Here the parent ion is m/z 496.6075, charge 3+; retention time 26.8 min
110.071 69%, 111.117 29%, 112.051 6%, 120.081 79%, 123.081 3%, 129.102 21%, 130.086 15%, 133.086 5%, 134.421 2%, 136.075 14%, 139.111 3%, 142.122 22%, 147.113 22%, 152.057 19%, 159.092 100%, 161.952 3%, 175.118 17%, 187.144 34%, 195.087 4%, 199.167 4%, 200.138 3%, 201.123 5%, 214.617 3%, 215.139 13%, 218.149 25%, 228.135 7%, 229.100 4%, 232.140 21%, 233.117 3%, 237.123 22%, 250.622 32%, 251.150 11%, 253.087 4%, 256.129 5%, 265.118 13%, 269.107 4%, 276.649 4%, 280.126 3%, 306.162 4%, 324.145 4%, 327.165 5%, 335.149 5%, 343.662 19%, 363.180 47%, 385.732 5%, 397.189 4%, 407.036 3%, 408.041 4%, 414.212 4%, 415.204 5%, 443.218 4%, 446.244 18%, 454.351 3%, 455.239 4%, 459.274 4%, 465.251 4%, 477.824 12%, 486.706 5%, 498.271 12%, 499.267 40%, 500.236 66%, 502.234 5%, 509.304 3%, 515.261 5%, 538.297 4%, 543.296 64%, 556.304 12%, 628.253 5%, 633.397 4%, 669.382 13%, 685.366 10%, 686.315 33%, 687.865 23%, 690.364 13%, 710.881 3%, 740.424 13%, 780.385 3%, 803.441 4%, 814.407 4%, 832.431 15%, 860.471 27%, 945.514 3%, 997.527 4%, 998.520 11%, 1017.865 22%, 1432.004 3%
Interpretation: ITYLHGLFPPMAK (very strong)
Mods: none
Chemical formula: C72H110N16O16S
Monoisotopic mass: 1486.8006 Da
Error: +0.0 ppm
Bond coverage: 10 of 12
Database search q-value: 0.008
Protein match: Beta-glucosidase (CCNA_01832, A0A0H3C8A9)
Residues: 70-82
Protein's organism: Caulobacter vibrioides
Precursor neutral mass: 1486.801 Da
Order taken from the database: Y3-L4, P10-M11
What each peak is:
immonium H	110.071
immonium F	120.081
y1-H2O	129.102
y1-NH3	130.086
immonium Y	136.075
y1	147.113
a2	187.144
y2-H2O	200.138
y2-NH3	201.123
b2	215.139
y2	218.149
internal-PPMA	397.189
internal-YLH	414.212
y4	446.244
internal-HGLF	455.239
y9²⁺	499.267
internal-TYLH	515.261
y5	543.296
b6	685.366
y12²⁺	687.865
y6	690.364
y7	803.441
y8	860.471
b8	945.514
y9	997.527

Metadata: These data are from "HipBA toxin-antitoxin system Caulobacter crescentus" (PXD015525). Source species: Caulobacter vibrioides NA1000. Sample conditions: strain: NA1000; material: cells; genotype: wild type; time: exponential phase; medium: PYE; extract: SCX fraction, IMAC phosphopeptide enrichment. Enzyme: trypsin. The mass spectrometer used was Q Exactive, with HCD as the fragmentation method.